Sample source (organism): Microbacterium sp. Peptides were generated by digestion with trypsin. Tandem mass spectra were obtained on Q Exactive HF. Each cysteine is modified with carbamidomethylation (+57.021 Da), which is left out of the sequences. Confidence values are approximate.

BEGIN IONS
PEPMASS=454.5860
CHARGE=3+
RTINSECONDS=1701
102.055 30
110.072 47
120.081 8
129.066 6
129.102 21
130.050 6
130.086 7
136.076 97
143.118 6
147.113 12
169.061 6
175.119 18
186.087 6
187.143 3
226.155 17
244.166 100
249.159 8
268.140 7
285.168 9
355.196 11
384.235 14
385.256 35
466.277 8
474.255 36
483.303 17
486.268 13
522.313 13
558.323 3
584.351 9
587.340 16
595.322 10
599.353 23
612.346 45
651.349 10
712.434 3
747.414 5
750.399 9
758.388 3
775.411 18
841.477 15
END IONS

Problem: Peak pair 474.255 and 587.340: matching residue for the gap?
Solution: A difference of 113.085 is observed; it matches leucine or isoleucine (L/I), residue mass 113.084.

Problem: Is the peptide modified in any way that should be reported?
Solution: Nope.

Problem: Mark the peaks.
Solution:
147.113 → y1
244.166 → y2
474.255 → y4
587.340 → y5
750.399 → y6
285.168 → b2
384.235 → b3
483.303 → b4
612.346 → b5
775.411 → b6
129.102 → y1-H2O
130.086 → y1-NH3
226.155 → y2-H2O
355.196 → y3-H2O
268.140 → b2-NH3
466.277 → b4-NH3
595.322 → b5-NH3
758.388 → b6-NH3
486.268 → b8-H2O(2+)
584.351 → a5
747.414 → a6
102.055 → imm. E
136.076 → imm. Y

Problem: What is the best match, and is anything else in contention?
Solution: QRVVEYITEPK
How sure: 0.99
Other contenders: n/a
Apparently also in the isolation window: RVTELIEHPLR, 3+, precursor 454.93. Ions: y1 175.119, y3 385.256, y4 522.313, b5 599.353, b6 712.434, b7 841.477